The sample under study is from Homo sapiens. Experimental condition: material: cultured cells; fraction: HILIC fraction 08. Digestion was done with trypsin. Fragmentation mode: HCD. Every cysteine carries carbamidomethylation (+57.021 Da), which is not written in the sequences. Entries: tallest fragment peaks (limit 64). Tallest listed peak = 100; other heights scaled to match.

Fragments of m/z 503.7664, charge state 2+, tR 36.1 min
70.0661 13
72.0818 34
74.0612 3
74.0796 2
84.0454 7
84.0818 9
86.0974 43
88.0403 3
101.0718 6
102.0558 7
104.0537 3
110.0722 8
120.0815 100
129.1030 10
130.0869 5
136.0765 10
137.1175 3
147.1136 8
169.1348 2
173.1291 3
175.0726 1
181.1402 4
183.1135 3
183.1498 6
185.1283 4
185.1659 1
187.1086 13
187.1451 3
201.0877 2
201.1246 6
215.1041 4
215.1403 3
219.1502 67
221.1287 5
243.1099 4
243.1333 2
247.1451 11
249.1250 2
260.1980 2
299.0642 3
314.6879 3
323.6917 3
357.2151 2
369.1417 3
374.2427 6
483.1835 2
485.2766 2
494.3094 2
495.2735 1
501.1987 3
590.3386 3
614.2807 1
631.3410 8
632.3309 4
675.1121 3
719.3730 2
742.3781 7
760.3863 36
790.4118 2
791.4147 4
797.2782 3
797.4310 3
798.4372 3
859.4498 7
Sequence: FVEEQNLK (prob. 99%)
Theoretical neutral mass: 1005.5131 Da; From protein: 6-phosphofructo-2-kinase/fructose-2,6-bisphosphatase 3 (PFKFB3, Q16875); Measured neutral mass: 1005.518 Da
Fragment assignments:
70.0661 13 n/a
72.0818 34 imm. V
74.0612 3 n/a
74.0796 2 n/a
84.0454 7 imm. E-H2O
84.0818 9 imm. K-NH3
86.0974 43 imm. L/I
88.0403 3 n/a
101.0718 6 imm. Q
102.0558 7 imm. E
104.0537 3 n/a
110.0722 8 n/a
120.0815 100 imm. F
129.1030 10 y1-H2O
130.0869 5 y1-NH3
136.0765 10 n/a
137.1175 3 n/a
147.1136 8 y1
169.1348 2 n/a
173.1291 3 n/a
175.0726 1 n/a
181.1402 4 n/a
183.1135 3 n/a
183.1498 6 n/a
185.1283 4 n/a
185.1659 1 n/a
187.1086 13 n/a
187.1451 3 n/a
201.0877 2 n/a
201.1246 6 n/a
215.1041 4 n/a
215.1403 3 n/a
219.1502 67 a2
221.1287 5 n/a
243.1099 4 int QN
243.1333 2 n/a
247.1451 11 b2
249.1250 2 n/a
260.1980 2 y2
299.0642 3 n/a
314.6879 3 n/a
323.6917 3 n/a
357.2151 2 y3-NH3
369.1417 3 n/a
374.2427 6 y3
483.1835 2 n/a
485.2766 2 y4-NH3
494.3094 2 n/a
495.2735 1 n/a
501.1987 3 int EEQN
590.3386 3 n/a
614.2807 1 n/a
631.3410 8 y5
632.3309 4 n/a
675.1121 3 n/a
719.3730 2 n/a
742.3781 7 y6-H2O
760.3863 36 y6
790.4118 2 n/a
791.4147 4 n/a
797.2782 3 n/a
797.4310 3 n/a
798.4372 3 n/a
859.4498 7 y7